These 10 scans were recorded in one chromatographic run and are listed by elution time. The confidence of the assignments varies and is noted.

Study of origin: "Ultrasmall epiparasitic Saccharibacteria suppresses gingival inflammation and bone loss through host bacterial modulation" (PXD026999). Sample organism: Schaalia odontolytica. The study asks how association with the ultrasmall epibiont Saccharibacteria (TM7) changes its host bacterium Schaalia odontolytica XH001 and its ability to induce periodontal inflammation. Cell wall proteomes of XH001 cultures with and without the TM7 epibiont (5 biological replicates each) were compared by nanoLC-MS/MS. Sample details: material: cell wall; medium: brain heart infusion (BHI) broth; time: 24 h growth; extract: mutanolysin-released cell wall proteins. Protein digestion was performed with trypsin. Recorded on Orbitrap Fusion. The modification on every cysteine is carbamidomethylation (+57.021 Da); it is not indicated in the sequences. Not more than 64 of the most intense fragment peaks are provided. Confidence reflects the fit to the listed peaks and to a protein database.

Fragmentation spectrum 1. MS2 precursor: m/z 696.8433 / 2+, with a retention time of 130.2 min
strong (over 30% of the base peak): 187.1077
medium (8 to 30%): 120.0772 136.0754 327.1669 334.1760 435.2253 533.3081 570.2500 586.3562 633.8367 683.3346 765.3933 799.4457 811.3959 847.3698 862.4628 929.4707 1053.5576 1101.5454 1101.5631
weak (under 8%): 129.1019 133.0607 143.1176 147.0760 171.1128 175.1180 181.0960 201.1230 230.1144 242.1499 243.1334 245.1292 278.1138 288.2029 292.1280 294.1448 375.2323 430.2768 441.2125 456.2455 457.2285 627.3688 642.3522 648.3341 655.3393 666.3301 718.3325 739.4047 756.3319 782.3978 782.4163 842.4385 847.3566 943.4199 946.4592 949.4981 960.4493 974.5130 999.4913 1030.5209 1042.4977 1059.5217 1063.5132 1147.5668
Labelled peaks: 136.0754 immonium Y, 175.1180 y(1), 292.1280 b(2), 430.2768 y(4), 642.3522 y(6), 842.4385 y(8), 929.4707 y(9), 1030.5209 y(10), 1101.5454 y(11)
Leading candidate: YQATSAEPDGVVR [strong]
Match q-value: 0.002 | Cleavage: one end was not made by the enzyme

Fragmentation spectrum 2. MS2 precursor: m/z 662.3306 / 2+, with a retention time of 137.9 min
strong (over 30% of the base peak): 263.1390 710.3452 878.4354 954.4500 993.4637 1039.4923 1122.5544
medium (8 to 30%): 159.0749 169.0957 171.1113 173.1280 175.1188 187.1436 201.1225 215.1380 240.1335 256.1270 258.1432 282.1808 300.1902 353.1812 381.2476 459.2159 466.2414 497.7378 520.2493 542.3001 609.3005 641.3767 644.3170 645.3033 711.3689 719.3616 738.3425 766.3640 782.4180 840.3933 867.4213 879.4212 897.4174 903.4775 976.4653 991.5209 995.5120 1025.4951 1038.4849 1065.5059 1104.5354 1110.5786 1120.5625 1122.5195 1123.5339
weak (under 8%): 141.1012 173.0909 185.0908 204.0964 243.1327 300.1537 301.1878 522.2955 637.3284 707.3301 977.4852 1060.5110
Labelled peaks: 159.0749 b(2), 175.1188 y(1), 240.1335 b(3)-H2O, 258.1432 b(3), 738.3425 y(6), 993.4637 y(9)
Leading candidate: ASVAPGTTDEAFR as its M+2 isotope [weak]

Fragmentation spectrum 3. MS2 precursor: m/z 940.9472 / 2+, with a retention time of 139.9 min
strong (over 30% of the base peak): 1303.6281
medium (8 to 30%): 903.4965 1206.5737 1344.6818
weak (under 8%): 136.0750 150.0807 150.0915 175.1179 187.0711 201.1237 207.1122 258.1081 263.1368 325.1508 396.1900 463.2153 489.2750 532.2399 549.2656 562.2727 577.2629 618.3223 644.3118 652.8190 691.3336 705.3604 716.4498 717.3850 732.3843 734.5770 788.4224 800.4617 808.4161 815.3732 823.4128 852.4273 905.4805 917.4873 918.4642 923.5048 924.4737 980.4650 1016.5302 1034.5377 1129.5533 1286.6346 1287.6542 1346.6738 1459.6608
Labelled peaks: 136.0750 immonium Y, 175.1179 y(1), 187.0711 int EG, 207.1122 a(2), 258.1081 int EQ, 549.2656 a(6), 577.2629 b(6), 618.3223 y(5), 705.3604 y(6), 852.4273 y(7), 980.4650 y(8), 1206.5737 y(10), 1303.6281 y(11)
Leading candidate: AYEGGVPPEQFSSEQVR as its M+1 isotope [strong]
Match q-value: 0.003

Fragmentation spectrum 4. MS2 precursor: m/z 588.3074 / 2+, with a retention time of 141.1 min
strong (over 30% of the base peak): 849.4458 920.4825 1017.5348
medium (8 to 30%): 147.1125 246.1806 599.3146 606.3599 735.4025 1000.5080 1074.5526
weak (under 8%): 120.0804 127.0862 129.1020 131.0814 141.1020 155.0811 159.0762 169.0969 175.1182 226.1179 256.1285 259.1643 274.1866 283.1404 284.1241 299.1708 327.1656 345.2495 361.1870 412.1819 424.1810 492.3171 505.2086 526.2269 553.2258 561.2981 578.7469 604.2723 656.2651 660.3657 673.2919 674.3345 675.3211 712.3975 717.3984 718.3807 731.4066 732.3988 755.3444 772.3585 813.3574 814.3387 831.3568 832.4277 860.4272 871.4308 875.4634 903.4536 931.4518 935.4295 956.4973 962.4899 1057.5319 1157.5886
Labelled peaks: 175.1182 y(1), 226.1179 int PGA, 256.1285 b(3), 283.1404 int PGAG, 299.1708 a(4), 327.1656 b(4), 361.1870 y(6)²⁺, 673.2919 b(8), 849.4458 y(8), 903.4536 y(9)-NH3, 920.4825 y(9), 1057.5319 y(11)-NH3, 1074.5526 y(11)
Leading candidate: TPGAGAMSRTAR [moderate]

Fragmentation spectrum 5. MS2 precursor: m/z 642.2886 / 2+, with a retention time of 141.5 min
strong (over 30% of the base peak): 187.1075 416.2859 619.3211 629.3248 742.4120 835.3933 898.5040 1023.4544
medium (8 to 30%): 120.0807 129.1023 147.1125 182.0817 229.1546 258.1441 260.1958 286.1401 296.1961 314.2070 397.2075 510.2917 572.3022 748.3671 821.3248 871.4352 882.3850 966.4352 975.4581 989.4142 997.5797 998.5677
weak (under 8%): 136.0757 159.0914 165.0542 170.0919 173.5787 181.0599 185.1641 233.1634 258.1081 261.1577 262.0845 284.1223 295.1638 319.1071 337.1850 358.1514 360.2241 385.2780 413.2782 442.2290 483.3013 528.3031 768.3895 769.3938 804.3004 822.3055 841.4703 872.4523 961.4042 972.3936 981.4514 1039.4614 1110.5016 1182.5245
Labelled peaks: 136.0757 immonium Y, 159.0914 immonium W, 182.0817 y(1), 295.1638 y(2), 358.1514 b(3), 804.3004 b(7)-NH3, 821.3248 b(7), 972.3936 b(9)-NH3, 989.4142 b(9)
Leading candidate: NGWQGDYPALY [moderate]

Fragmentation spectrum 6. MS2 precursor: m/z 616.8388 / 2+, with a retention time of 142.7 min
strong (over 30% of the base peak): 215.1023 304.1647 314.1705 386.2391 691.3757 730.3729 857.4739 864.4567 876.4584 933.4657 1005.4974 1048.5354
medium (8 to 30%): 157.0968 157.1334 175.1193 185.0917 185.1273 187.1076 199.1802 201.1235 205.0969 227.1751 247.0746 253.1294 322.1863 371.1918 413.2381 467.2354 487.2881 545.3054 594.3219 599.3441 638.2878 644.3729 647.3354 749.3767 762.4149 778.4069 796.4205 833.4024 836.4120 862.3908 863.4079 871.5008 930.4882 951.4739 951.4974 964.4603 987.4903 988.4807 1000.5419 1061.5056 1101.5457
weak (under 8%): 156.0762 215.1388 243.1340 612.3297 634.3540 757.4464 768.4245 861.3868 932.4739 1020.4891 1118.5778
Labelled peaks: 199.1802 a(2), 201.1235 y(2)-NH3, 227.1751 b(2), 386.2391 y(4), 487.2881 y(5), 634.3540 y(6), 691.3757 y(7), 762.4149 y(8), 876.4584 y(9), 987.4903 y(10)-H2O, 988.4807 y(10)-NH3, 1005.4974 y(10), 1101.5457 y(11)-NH3, 1118.5778 y(11)
Leading candidate: ILENAGFTPAAK as its M+1 isotope [very strong]
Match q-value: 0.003 | Protein: Molybdate-binding protein (APY09_03685, A0A0V8RZF6) | Position in protein: 253-264

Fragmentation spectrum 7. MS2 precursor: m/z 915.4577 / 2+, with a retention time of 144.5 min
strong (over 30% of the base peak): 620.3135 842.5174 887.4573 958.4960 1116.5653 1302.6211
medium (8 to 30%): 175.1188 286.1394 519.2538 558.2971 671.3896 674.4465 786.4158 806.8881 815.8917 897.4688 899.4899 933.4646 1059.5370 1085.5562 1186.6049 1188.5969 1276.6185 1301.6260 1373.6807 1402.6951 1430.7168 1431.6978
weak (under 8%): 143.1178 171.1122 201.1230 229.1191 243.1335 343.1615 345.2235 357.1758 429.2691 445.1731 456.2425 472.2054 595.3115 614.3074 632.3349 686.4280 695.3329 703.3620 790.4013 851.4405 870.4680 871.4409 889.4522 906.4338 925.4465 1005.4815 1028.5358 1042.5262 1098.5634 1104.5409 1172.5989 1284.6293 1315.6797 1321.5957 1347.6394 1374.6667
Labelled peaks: 143.1178 a(2), 171.1122 b(2), 175.1188 y(1), 201.1230 int ID-CO, 229.1191 int ID, 286.1394 b(3), 357.1758 int DLGA, 456.2425 b(5), 519.2538 y(5), 632.3349 y(6), 695.3329 b(8)-H2O, 703.3620 y(7), 790.4013 y(8), 887.4573 y(9), 906.4338 prec-NH3²⁺, 958.4960 y(10), 1042.5262 y(11)-NH3, 1059.5370 y(11), 1098.5634 y(12)-H2O, 1116.5653 y(12), 1284.6293 y(14)-H2O, 1302.6211 y(14), 1373.6807 y(15)
Leading candidate: GIDLGADAGTAPSALGTGER as its M+1 isotope [weak] / GLDLGADAGTAPSALGTGER as its M+1 isotope [weak]
Mass alone cannot separate the I and L versions.

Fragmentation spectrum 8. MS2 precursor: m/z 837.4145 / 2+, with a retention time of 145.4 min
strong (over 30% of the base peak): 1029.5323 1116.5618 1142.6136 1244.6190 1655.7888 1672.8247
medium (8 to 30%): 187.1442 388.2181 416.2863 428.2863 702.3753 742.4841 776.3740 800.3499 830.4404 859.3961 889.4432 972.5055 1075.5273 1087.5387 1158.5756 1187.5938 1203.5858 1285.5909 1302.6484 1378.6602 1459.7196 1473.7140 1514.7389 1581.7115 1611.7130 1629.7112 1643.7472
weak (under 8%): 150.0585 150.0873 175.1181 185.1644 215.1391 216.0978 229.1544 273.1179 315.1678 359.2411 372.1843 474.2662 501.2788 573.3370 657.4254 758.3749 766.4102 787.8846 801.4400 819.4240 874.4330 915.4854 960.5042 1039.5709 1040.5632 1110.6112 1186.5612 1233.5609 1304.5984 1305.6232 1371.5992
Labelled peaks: 175.1181 y(1), 501.2788 y(5), 787.8846 y(15)²⁺, 830.4404 y(8), 1142.6136 y(11), 1473.7140 y(14)
Leading candidate: VTSEDPSKDLTPTAGR [moderate]

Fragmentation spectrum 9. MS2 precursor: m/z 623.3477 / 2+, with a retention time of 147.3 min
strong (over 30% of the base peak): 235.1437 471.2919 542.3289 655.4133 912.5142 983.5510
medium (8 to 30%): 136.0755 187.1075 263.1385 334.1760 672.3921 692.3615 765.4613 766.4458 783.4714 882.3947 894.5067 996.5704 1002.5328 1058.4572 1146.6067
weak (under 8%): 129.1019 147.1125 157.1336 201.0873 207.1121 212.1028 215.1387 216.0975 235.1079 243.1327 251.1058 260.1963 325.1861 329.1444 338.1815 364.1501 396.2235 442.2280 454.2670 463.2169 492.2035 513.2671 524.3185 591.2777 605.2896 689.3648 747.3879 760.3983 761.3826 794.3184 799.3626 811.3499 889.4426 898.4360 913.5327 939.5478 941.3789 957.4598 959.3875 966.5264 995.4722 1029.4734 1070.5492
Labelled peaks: 129.1019 y(1)-H2O, 136.0755 immonium Y, 147.1125 y(1), 201.0873 int AE, 207.1121 int YA-CO, 212.1028 int PN, 235.1079 int YA, 235.1437 a(2), 260.1963 y(2), 263.1385 b(2), 325.1861 int PNL, 329.1444 int AEQ, 334.1760 b(3), 364.1501 int YAE, 396.2235 int IAPN, 442.2280 int AEQI, 454.2670 y(4)-NH3, 463.2169 b(4), 471.2919 y(4), 542.3289 y(5), 591.2777 b(5), 655.4133 y(6), 766.4458 y(7)-NH3, 783.4714 y(7), 894.5067 y(8)-H2O, 912.5142 y(8), 966.5264 y(9)-NH3, 983.5510 y(9), 1146.6067 y(10)
Leading candidate: VYAEQIAPNLK [very strong]
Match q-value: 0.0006 | Protein: Ketol-acid reductoisomerase (NADP(+)) (ilvC, A0A0V8RR97) | Position in protein: 89-99 | Cleavage: one end was not made by the enzyme

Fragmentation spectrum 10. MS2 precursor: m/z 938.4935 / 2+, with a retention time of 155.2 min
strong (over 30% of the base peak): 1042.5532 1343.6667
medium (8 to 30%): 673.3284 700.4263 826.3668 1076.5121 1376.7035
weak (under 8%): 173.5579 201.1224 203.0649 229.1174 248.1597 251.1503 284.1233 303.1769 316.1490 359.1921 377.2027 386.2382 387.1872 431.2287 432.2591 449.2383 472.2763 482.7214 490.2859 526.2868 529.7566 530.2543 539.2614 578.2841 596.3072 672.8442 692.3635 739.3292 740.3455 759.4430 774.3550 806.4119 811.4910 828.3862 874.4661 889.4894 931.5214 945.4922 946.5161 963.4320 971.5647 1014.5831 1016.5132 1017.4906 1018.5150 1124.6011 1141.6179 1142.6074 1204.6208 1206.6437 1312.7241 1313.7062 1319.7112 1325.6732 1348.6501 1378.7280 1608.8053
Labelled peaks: 201.1224 b(2), 248.1597 y(2), 316.1490 b(3), 359.1921 y(3)-H2O, 377.2027 y(3), 387.1872 b(4), 472.2763 y(4)-H2O, 490.2859 y(4), 596.3072 b(7)-H2O, 700.4263 y(6), 971.5647 y(9), 1376.7035 y(14)
Leading candidate: LSDALGGGSM[Oxidation]TGLPIIETK [strong]
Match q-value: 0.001 | Protein: ATP synthase subunit alpha (atpA, A0A2I1I0R3) | Position in protein: 317-335